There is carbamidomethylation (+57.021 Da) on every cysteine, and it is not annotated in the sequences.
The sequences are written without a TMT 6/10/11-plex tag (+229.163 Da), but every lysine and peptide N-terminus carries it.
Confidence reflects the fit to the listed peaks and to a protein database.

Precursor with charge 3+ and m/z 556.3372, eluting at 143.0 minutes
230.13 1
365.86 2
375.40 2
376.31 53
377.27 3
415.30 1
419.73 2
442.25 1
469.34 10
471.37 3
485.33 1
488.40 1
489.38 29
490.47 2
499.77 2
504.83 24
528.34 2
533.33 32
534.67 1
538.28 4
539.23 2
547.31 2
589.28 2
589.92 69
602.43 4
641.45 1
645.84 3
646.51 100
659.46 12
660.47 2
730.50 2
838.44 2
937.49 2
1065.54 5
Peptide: FSMGSVVAGLLK [0.99]
Elemental formula: C71[13C]8H133N15[15N]2O19S
Mass error: +0.3 ppm
Bonds covered: 7 of 11
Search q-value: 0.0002
Order not shown by the fragments: S2-V6
Fragment annotation: b11²⁺ at 646.51, b10²⁺ at 589.92, y1 at 376.31, b9²⁺ at 533.33, y2 at 489.38, b8²⁺ at 504.83, y4 at 659.46, b7²⁺ at 469.34, b9 at 1065.54, b1 at 377.27, y2-H2O at 471.37, y11²⁺ at 645.84, y5 at 730.50, b6 at 838.44, y2 isotope at 490.47, y4 isotope at 660.47, b7 at 937.49

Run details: Organism: Homo sapiens. Conditions of this sample: fraction: 17. For digestion, trypsin was used. The peptide ions were fragmented by CID; the mass spectrometer was Orbitrap Fusion Lumos. Fragment masses are of low resolution, good to about 0.5 m/z.